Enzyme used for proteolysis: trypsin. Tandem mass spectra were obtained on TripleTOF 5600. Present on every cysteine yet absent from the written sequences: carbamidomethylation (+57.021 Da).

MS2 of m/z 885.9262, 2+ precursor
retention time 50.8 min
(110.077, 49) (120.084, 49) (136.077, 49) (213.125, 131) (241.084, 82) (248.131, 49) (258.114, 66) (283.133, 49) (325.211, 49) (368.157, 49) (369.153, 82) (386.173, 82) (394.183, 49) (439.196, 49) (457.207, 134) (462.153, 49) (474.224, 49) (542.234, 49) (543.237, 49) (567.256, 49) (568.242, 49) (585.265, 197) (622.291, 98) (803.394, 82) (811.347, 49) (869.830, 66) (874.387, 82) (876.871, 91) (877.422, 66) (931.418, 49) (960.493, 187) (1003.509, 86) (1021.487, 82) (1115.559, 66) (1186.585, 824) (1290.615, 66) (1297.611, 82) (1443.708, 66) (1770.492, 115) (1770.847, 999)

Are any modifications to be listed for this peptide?
Nope.

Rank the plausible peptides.
AQQEQPEPIQYGHVF
Est. probability: 99%

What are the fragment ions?
m/z 136.077: imm Y
m/z 439.196: b4-H2O
m/z 457.207: b4
m/z 567.256: b5-H2O
m/z 568.242: b5-NH3
m/z 585.265: b5
m/z 622.291: y5
m/z 803.394: b14^2
m/z 811.347: b7
m/z 877.422: prec-NH3^2
m/z 960.493: y8
m/z 1021.487: b9
m/z 1186.585: y10
m/z 1297.611: y11-NH3
m/z 1443.708: y12
m/z 1770.847: prec

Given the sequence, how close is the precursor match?
We calculate m/z 885.9259, so the error is +0.3 ppm.